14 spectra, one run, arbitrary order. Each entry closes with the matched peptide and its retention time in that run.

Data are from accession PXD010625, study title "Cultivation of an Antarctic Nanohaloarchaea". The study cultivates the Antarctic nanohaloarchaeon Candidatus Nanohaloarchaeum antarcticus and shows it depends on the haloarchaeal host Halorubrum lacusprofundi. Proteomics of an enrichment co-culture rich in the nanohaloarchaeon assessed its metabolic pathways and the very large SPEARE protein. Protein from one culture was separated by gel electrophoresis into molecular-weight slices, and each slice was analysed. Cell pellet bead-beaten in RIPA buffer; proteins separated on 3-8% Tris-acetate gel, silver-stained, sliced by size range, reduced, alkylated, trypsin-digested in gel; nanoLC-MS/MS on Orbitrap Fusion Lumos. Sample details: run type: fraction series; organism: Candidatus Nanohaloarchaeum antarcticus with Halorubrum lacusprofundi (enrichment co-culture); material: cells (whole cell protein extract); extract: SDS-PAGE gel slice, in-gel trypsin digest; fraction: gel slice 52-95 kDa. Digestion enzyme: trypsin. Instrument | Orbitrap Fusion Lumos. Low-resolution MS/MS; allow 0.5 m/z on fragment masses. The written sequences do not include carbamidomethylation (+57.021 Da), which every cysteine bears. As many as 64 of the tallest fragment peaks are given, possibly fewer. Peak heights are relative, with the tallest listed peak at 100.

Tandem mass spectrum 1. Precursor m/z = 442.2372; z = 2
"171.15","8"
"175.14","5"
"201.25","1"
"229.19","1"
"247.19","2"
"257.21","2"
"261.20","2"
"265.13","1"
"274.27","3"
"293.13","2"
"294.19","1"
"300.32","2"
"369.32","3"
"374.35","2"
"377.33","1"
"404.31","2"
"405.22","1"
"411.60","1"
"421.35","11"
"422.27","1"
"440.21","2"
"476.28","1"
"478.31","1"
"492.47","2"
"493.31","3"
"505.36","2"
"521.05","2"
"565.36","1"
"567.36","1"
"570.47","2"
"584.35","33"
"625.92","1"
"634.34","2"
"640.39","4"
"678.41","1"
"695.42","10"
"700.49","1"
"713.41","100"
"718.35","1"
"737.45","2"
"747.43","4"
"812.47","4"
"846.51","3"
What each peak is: y1+ +R 175.14, y2+ +V 274.27, y3+ +F 421.35, y4+ +Y 584.35, y5+ +E 713.41, y6+ +V 812.47, b2+ +AV 171.15, y3-NH3+ 404.31, y5-H2O+ 695.42, y3+ isotope 422.27
Putative peptide: AVEYFVR, secure
RT: 28.9 min

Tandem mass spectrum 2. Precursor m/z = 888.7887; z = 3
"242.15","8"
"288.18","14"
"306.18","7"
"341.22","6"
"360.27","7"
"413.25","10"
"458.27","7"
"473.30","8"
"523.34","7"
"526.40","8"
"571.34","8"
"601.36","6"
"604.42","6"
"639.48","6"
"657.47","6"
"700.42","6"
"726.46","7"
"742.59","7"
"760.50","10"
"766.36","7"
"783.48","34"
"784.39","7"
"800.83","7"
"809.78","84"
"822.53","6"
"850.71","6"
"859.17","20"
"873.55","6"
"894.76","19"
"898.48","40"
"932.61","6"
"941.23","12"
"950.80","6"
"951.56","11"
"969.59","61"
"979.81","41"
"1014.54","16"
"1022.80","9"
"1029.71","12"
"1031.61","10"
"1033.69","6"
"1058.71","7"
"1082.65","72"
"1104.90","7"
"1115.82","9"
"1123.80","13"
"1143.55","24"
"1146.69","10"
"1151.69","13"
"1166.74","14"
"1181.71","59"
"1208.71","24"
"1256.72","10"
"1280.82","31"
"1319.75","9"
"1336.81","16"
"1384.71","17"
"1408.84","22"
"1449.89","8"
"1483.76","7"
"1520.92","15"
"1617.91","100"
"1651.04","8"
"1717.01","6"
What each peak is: y3+ +HTR 413.25, y4+ +I 526.40, y5+ +L 639.48, y6+ +S 726.46, y7+ +G 783.48, y8+ +D 898.48, y9+ +A 969.59, y10+ +L 1082.65, y11+ +V 1181.71, y12+ +V 1280.82, y13+ +Q 1408.84, y15+ +EL 1651.04, y17++ +TE 941.23, y18++ +Y 1022.80, y20++ +DA 1115.82, b9+ 1014.54, b10+ +E 1143.55, b11+ +L 1256.72, b12+ +Q 1384.71, b13+ +V 1483.76, b13++ 742.59, y9-H2O+ 951.56, b7-H2O+ 766.36, a3+ 306.18
Putative peptide: YGITDAYTEELQVVLADGSLIHTR, secure
RT: 42.3 min

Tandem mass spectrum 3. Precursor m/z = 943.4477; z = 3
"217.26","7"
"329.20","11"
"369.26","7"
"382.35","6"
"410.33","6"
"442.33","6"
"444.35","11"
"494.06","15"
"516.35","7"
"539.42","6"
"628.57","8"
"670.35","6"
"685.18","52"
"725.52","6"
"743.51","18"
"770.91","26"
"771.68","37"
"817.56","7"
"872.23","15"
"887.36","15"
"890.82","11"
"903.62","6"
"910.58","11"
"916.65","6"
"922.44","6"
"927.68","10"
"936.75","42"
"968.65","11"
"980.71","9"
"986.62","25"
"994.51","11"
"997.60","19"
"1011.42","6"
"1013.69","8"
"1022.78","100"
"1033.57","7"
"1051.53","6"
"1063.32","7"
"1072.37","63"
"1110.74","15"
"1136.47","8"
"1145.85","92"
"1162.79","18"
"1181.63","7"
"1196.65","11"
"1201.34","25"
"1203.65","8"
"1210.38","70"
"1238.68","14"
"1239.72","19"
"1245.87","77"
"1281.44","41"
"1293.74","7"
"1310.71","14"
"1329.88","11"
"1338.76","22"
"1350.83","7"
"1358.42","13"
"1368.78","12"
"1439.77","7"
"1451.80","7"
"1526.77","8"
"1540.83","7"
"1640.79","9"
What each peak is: y3+ +RIR 444.35, y6+ +AID 743.51, y9+ +AGD 986.62, y9++ 494.06, y12++ +GPD 628.57, y13+ +L 1368.78, y13++ 685.18, y15+ +GD 1540.83, y15++ 770.91, y17++ +SD 872.23, y18++ +E 936.75, y20++ +GD 1022.78, y21++ +V 1072.37, y22++ +F 1145.85, y23++ +E 1210.38, y24++ +A 1245.87, y25++ +A 1281.44, y26++ +P 1329.88, y27++ +G 1358.42, b5+ 410.33, b6+ +E 539.42, y6-H2O+ 725.52, y9-H2O+ 968.65, y11-NH3+ 1181.63, y12-NH3+ 1238.68, y13-H2O+ 1350.83, y18-H2O++ 927.68, y20-H2O++ 1013.69, y23-H2O++ 1201.34, a5+ 382.35
Putative peptide: LGPAAEFVGDESDGDLGPDAGDAIDRIR, secure
RT: 34.6 min

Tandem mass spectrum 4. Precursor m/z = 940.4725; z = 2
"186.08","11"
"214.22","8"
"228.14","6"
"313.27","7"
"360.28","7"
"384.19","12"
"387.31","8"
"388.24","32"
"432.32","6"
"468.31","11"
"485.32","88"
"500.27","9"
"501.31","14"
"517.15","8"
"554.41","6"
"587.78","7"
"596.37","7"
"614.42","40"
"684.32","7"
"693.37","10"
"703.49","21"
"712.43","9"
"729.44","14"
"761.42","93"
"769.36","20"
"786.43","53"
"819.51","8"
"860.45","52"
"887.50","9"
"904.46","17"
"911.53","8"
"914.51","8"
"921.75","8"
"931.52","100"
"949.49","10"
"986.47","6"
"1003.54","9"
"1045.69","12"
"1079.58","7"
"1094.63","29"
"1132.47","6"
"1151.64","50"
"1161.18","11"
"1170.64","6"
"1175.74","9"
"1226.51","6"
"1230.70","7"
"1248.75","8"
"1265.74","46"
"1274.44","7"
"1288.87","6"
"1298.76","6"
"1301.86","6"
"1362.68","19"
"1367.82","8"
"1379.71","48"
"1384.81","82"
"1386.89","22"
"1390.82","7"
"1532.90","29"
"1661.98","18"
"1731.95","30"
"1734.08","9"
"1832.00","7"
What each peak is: y4+ 485.32, y5+ +E 614.42, y6+ +F 761.42, y7+ +V 860.45, y9+ +YA 1094.63, y10+ +G 1151.64, y11+ +N 1265.74, y12+ +N 1379.71, b4+ 501.31, b6+ +NN 729.44, b7+ +G 786.43, b8+ +Y 949.49, y4-NH3+ 468.31, y5-H2O+ 596.37, y8-NH3+ 914.51, y12-NH3+ 1362.68, b6-NH3+ 712.43, b7-NH3+ 769.36, b9-NH3+ 1003.54, b11-H2O+ 1248.75, a3+ 360.28, a12+ 1367.82, y3+ or b3+ 388.24
Putative peptide: [Gln->pyro-Glu]-QYLLNNGYAVFEPNVR, secure
RT: 40.6 min

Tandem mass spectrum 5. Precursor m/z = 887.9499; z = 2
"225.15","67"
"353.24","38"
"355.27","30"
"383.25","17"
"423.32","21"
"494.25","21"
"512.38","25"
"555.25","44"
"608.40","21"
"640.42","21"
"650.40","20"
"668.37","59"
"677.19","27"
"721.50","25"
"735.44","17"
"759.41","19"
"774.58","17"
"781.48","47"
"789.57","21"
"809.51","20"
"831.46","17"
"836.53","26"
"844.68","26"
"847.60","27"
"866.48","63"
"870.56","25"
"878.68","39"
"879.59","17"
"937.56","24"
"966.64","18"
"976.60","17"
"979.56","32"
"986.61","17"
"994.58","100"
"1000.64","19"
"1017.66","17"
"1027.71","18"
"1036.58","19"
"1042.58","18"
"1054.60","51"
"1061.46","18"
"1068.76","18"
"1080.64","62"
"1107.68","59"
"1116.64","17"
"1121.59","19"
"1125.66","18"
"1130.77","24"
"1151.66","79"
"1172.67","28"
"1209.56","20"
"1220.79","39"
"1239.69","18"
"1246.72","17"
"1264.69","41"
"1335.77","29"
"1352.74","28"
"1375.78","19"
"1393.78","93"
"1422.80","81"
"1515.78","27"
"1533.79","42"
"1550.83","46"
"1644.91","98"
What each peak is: y3+ +YLK 423.32, y4+ +A 494.25, y5+ +N 608.40, y6+ +I 721.50, y7+ +D 836.53, y8+ +T 937.56, y9+ +G 994.58, y10+ +I 1107.68, y11+ +L 1220.79, y12+ +D 1335.77, y13+ +S 1422.80, y14+ +Q 1550.83, y15++ +H 844.68, b2+ +SH 225.15, b3+ +Q 353.24, b5+ +SD 555.25, b6+ +L 668.37, b7+ +I 781.48, b10+ +GTD 1054.60, b13+ +INA 1352.74, b14+ +Y 1515.78, y9-H2O+ 976.60, b6-H2O+ 650.40, b10-H2O+ 1036.58, b12-NH3+ 1264.69, a6+ 640.42, prec-H2O++ 878.68
Putative peptide: SHQSDLIGTDINAYLK, secure
RT: 33.8 min

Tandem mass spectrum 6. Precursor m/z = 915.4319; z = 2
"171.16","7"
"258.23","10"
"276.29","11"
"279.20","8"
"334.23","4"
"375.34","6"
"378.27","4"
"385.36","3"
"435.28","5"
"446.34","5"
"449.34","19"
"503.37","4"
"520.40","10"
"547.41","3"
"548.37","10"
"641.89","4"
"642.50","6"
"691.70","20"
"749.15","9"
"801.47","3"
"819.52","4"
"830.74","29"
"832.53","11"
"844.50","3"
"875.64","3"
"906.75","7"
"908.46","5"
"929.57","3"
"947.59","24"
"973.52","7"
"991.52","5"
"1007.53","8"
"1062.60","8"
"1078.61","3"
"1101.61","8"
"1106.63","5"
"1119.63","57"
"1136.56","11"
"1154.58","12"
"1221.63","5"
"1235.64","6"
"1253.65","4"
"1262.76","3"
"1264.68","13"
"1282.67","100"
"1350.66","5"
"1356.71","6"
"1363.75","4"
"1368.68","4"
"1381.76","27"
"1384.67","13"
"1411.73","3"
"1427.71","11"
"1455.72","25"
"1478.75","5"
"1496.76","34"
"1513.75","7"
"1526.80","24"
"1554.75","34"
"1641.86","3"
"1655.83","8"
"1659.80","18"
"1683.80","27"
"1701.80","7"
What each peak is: y2+ +EK 276.29, y3+ +V 375.34, y4+ +A 446.34, y5+ +T 547.41, y7+ +RE 832.53, y8+ +D 947.59, y9+ +D 1062.60, y10+ +G 1119.63, y11+ +Y 1282.67, y11++ 641.89, y12+ +V 1381.76, y12++ 691.70, y13+ +D 1496.76, y13++ 749.15, y14+ +Y 1659.80, y14++ 830.74, b2+ +GI 171.16, b3+ +Y 334.23, b4+ +D 449.34, b5+ +V 548.37, b10+ 1154.58, b12+ +ET 1384.67, b13+ +A 1455.72, b14+ +V 1554.75, b15+ +E 1683.80, y2-H2O+ 258.23, y8-H2O+ 929.57, y10-H2O+ 1101.61, y11-H2O+ 1264.68, y12-H2O+ 1363.75, y13-H2O+ 1478.75, y14-H2O+ 1641.86, b10-H2O+ 1136.56, a5+ 520.40, a12+ 1356.71, a13+ 1427.71, a14+ 1526.80, a15+ 1655.83
Putative peptide: GIYDVYGDDRETAVEK, secure
RT: 28.0 min

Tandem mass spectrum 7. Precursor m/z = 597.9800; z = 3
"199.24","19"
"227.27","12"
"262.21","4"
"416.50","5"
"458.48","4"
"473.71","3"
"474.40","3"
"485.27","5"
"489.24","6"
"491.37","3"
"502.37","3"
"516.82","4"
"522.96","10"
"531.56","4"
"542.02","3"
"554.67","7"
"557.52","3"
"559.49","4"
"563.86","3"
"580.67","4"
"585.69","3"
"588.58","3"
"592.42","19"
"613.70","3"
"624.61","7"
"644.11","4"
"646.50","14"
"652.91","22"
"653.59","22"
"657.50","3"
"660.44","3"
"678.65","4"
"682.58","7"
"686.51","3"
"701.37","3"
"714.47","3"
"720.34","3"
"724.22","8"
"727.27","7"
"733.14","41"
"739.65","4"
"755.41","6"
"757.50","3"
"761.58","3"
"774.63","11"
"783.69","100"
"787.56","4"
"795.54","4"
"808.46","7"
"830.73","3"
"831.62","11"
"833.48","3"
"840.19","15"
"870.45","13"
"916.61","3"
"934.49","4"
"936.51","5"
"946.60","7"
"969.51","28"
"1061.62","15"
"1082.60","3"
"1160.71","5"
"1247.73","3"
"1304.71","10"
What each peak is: y4+ 458.48, y5+ +T 559.49, y6+ +S 646.50, y7+ +K 774.63, y8+ +G 831.62, y8++ 416.50, y9+ +D 946.60, y10+ +D 1061.62, y10++ 531.56, y11+ +V 1160.71, y12+ +S 1247.73, y12++ 624.61, y13+ +G 1304.71, y13++ 652.91, y14++ +C 733.14, y15++ +T 783.69, y16++ +L 840.19, b2+ +LL 227.27, y7-NH3+ 757.50, a2+ 199.24, y15+++ or y10-NH3++ 522.96, prec-H2O+++ 592.42
Putative peptide: LLTCGSVDDGKSTLLGR, secure
RT: 29.5 min

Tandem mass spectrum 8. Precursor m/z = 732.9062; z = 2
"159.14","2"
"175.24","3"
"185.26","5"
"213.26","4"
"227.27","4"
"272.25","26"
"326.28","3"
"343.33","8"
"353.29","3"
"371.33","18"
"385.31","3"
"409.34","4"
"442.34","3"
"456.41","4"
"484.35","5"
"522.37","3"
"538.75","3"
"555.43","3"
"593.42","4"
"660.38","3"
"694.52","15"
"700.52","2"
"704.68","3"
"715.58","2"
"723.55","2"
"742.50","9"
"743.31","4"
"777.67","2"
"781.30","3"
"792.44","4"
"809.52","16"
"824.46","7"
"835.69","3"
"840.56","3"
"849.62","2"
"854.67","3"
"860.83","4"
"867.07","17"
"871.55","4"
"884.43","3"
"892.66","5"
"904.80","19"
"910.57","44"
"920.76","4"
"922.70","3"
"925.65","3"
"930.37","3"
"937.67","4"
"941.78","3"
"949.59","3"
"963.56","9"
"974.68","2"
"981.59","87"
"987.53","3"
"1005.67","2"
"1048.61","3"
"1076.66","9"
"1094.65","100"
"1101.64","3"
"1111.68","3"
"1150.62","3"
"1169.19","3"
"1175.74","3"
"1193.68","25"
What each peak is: y1+ +R 175.24, y3+ +YA 409.34, y4+ +L 522.37, y5+ +A 593.42, y6+ +T 694.52, y7+ +D 809.52, y8+ +T 910.57, y9+ +A 981.59, y10+ +I 1094.65, y11+ +V 1193.68, b2+ +SA 159.14, b3+ +L 272.25, b4+ +V 371.33, b5+ +I 484.35, b6+ +A 555.43, y7-NH3+ 792.44, y9-H2O+ 963.56, y10-H2O+ 1076.66, y11-H2O+ 1175.74, b4-H2O+ 353.29, b10-H2O+ 925.65, a4+ 343.33, a5+ 456.41
Putative peptide: SALVIATDTALYAR, secure
RT: 34.5 min

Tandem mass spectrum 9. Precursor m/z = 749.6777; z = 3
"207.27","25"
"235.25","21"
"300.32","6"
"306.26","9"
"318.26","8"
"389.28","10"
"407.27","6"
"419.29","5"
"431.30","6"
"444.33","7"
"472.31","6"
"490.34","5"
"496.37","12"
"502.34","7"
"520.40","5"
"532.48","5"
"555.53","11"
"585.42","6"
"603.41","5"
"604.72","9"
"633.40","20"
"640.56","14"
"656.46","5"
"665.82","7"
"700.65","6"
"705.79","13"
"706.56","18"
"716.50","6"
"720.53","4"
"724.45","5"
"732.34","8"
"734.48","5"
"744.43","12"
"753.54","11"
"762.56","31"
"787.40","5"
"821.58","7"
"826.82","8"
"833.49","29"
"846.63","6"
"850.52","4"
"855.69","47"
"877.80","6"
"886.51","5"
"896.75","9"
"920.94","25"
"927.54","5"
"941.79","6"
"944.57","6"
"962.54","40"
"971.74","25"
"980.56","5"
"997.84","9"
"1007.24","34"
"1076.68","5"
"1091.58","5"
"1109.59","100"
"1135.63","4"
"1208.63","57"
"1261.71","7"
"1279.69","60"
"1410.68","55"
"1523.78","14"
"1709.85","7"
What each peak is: y4+ 496.37, y5+ +H 633.40, y7+ +AE 833.49, y8+ +E 962.54, y9+ +F 1109.59, y9++ 555.53, y10+ +V 1208.63, y10++ 604.72, y11+ +A 1279.69, y11++ 640.56, y12+ +M 1410.68, y12++ 705.79, y13+ +I 1523.78, y14++ +E 826.82, y15+ +G 1709.85, y15++ 855.69, y16++ +M 920.94, y17++ +T 971.74, y18++ +A 1007.24, b2+ +AY 235.25, b3+ +A 306.26, b4+ +T 407.27, b7+ +MGE 724.45, b8++ +I 419.29, y6-H2O+ 744.43, y8-H2O+ 944.57, y9-H2O+ 1091.58, y11-H2O+ 1261.71, y13-H2O++ 753.54, y15-H2O++ 846.63, b4-H2O+ 389.28, b14-H2O++ 734.48, a2+ 207.27, y13++ or y6+ 762.56
Putative peptide: AYATMGEIMAVFEAEHGTYR, secure
RT: 39.4 min

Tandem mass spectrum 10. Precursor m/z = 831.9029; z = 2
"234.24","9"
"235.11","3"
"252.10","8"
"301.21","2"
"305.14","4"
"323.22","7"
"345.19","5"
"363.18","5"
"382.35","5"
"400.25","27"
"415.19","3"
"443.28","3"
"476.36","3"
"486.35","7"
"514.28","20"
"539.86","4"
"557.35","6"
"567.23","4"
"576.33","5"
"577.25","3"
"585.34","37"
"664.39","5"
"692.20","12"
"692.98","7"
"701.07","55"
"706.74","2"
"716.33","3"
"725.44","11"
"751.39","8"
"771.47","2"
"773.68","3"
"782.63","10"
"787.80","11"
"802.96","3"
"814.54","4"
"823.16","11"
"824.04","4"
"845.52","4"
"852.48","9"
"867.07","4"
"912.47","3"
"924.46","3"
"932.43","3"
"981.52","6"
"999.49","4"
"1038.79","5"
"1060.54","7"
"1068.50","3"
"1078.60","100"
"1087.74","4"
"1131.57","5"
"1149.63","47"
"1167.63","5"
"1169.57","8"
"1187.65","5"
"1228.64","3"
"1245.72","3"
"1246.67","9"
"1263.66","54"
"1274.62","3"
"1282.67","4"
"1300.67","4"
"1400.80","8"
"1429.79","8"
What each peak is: y2+ +SK 234.24, y3+ +E 363.18, y4+ +I 476.36, y7+ +SST 751.39, y8+ +T 852.48, y10+ +PE 1078.60, y10++ 539.86, y11+ +A 1149.63, y12+ +N 1263.66, y13+ +H 1400.80, y13++ 701.07, y14++ +Y 782.63, b3+ +VYH 400.25, b4+ +N 514.28, b5+ +A 585.34, b8+ +PET 912.47, b9+ +S 999.49, b11+ +ST 1187.65, b12+ +I 1300.67, b13+ +E 1429.79, y3-H2O+ 345.19, y10-H2O+ 1060.54, y11-H2O+ 1131.57, y12-H2O+ 1245.72, y12-NH3+ 1246.67, b3-H2O+ 382.35, b5-H2O+ 567.23, b10-H2O+ 1068.50, b11-H2O+ 1169.57, b12-H2O+ 1282.67, a4+ 486.35, a5+ 557.35, prec-H2O++ 823.16
Putative peptide: VYHNAPETSSTIESK, secure
RT: 22.1 min

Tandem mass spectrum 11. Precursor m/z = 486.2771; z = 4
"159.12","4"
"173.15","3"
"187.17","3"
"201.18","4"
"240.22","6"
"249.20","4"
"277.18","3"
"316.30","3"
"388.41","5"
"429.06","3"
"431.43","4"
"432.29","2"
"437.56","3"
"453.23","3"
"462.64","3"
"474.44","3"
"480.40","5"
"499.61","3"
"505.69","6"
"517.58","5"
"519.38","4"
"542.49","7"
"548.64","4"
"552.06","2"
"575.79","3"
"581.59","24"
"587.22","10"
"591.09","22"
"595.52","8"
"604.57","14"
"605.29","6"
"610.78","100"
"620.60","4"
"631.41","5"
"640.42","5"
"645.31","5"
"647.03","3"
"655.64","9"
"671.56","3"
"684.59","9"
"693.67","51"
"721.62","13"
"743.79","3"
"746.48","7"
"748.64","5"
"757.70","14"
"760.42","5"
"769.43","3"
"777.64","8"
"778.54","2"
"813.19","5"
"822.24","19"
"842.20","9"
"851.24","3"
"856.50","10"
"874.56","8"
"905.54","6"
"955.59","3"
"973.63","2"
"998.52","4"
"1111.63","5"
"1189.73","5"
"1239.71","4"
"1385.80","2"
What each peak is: y3+ +IKK 388.41, y5+ +KD 631.41, y5++ 316.30, y6+ +D 746.48, y7+ +Q 874.56, y8+ +V 973.63, y9++ +E 552.06, y10+ +S 1189.73, y10++ 595.52, y12+ +PV 1385.80, y12++ 693.67, y13++ +K 757.70, y14++ +E 822.24, y15+++ +V 581.59, y16+++ +S 610.78, b2+ +IS 201.18, y7-H2O+ 856.50, y12-H2O++ 684.59, y16-H2O+++ 604.57, a2+ 173.15
Putative peptide: ISVEKPVSEVQDKDIKK, secure
RT: 24.0 min

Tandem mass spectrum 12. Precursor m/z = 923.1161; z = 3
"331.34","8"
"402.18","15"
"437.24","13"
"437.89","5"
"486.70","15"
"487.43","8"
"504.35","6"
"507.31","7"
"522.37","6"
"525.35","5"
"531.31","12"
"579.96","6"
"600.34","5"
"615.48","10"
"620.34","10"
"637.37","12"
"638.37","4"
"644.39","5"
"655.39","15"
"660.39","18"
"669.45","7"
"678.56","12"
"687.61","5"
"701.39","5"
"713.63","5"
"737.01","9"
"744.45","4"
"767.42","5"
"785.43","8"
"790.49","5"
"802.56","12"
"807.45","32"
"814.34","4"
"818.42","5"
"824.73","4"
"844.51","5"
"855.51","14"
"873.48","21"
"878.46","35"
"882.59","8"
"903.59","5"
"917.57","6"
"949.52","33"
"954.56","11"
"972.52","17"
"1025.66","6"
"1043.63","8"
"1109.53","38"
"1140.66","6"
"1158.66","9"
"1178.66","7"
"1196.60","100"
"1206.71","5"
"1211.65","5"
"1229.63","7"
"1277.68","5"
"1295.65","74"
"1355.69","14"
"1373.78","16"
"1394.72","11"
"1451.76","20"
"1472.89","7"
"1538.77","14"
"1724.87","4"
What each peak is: y3+ +GVR 331.34, y4+ +A 402.18, y5+ +E 531.31, y6+ +E 660.39, y7+ +F 807.45, y8+ +A 878.46, y9+ +A 949.52, y10+ +C 1109.53, y11+ +S 1196.60, y12+ +V 1295.65, y13+ +V 1394.72, y14+ +G 1451.76, y15+ +S 1538.77, y17+ +DA 1724.87, b7+ 655.39, b8+ +F 802.56, b9+ +A 873.48, b9++ 437.24, b10+ +V 972.52, b11+ +A 1043.63, b11++ 522.37, b12+ +D 1158.66, b13+ +A 1229.63, b13++ 615.48, b15+ +SG 1373.78, b15++ 687.61, b16+ +V 1472.89, b16++ 737.01, y7-NH3+ 790.49, y11-H2O+ 1178.66, y12-H2O+ 1277.68, b6-NH3+ 525.35, b7-H2O+ 637.37, b8-NH3+ 785.43, b9-H2O+ 855.51, b10-H2O+ 954.56, b11-H2O+ 1025.66, b12-H2O+ 1140.66, b13-H2O+ 1211.65, b15-H2O+ 1355.69, b15-H2O++ 678.56
Putative peptide: QTGGPTIFAVADASGVVSCAAFEEAGVR, secure
RT: 40.3 min

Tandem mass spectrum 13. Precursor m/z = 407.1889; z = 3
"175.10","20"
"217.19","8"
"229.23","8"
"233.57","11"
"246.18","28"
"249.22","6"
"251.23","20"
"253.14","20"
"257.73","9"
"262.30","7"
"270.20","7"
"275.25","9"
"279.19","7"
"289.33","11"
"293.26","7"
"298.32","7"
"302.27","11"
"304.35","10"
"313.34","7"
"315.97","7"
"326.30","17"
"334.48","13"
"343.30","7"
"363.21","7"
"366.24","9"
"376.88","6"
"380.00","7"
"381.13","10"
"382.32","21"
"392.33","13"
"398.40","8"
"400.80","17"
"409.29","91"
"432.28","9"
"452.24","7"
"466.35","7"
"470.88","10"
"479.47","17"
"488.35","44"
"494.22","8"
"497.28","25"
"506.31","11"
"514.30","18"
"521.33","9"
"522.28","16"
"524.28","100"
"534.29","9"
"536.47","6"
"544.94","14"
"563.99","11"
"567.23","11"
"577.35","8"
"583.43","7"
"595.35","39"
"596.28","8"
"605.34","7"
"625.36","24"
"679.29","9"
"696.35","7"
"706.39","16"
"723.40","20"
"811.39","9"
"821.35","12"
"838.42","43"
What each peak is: y1+ +R 175.10, y2+ +A 246.18, y3+ +Y 409.29, y4+ +D 524.28, y5+ +A 595.35, y5++ 298.32, y6+ +Q 723.40, y7+ +D 838.42, y8++ +H 488.35, y9++ +I 544.94, b3+ +MIH 382.32, b4+ +D 497.28, b4++ 249.22, b5+ +Q 625.36, b5++ 313.34, b6+ +A 696.35, b7+ +D 811.39, y2-NH3+ 229.23, y4-H2O+ 506.31, y6-NH3+ 706.39, b5-H2O++ 304.35, b9-H2O++ 514.30, a2+ 217.19, y5+ isotope 596.28
Putative peptide: MIHDQADYAR, secure
RT: 21.8 min

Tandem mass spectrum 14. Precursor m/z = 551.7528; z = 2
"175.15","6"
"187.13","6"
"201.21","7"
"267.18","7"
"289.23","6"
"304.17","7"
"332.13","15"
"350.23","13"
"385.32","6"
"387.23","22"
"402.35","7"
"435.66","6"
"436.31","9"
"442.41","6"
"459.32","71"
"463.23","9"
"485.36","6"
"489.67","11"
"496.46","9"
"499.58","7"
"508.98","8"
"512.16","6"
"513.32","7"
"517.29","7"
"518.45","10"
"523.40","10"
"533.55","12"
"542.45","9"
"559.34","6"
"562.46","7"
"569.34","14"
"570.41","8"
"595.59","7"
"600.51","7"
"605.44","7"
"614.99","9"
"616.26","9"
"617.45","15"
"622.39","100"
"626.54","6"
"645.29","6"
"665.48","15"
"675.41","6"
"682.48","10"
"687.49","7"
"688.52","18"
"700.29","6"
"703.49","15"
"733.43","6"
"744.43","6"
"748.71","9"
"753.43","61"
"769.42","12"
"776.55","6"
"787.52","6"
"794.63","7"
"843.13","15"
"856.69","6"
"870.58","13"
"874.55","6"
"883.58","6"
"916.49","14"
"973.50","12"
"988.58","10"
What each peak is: y1+ +R 175.15, y2+ +N 289.23, y3+ +L 402.35, y4+ +G 459.32, y5+ +Y 622.39, y6+ +M 753.43, y7+ +Y 916.49, y8+ +G 973.50, b2+ +EG 187.13, b3+ +Y 350.23, y3-NH3+ 385.32, y5-NH3+ 605.44, b3-H2O+ 332.13, b4-H2O+ 463.23, a5+ 616.26
Putative peptide: EGYMYGLNR, secure
RT: 28.8 min